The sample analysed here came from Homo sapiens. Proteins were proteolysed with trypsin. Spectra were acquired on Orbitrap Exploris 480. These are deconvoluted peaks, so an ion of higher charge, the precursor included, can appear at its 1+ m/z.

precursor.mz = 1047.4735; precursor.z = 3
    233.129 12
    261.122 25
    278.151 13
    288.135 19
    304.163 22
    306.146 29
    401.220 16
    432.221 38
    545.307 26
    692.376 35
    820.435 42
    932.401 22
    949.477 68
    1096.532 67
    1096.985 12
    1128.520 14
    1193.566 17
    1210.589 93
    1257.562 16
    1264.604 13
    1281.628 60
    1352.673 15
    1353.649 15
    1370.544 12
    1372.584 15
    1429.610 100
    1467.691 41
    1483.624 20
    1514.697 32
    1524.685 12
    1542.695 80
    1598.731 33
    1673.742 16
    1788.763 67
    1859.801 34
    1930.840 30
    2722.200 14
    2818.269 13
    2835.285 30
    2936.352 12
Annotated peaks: a2 = 278.15 | b2-18 = 288.14 | y2 = 304.16 | b2 = 306.15 | b3-18 = 401.22 | y3 = 432.22 | y4 = 545.31 | y5 = 692.38 | y6 = 820.44 | b7 = 932.40 | y7 = 949.48 | b9 = 1128.52 | y9-17 = 1193.57 | y9 = 1210.59 | b10 = 1257.56 | y10-17 = 1264.60 | y10 = 1281.63 | y11 = 1352.67 | b11 = 1372.58 | b12 = 1429.61 | y12 = 1467.69 | a13 = 1514.70 | b13-18 = 1524.69 | b13 = 1542.70 | y13 = 1598.73 | b14 = 1673.74 | b15 = 1788.76 | b16 = 1859.80 | b17 = 1930.84 | y23 = 2722.20 | y24-17 = 2818.27 | y24 = 2835.29 | y25 = 2936.35
Likeliest peptide: [+57.0215]-FTLDC[+57.0215]THPVEDGIMDAANFEQFLQER
Conf.: unlikely, 30%
Not ruled out: other, likely, 70%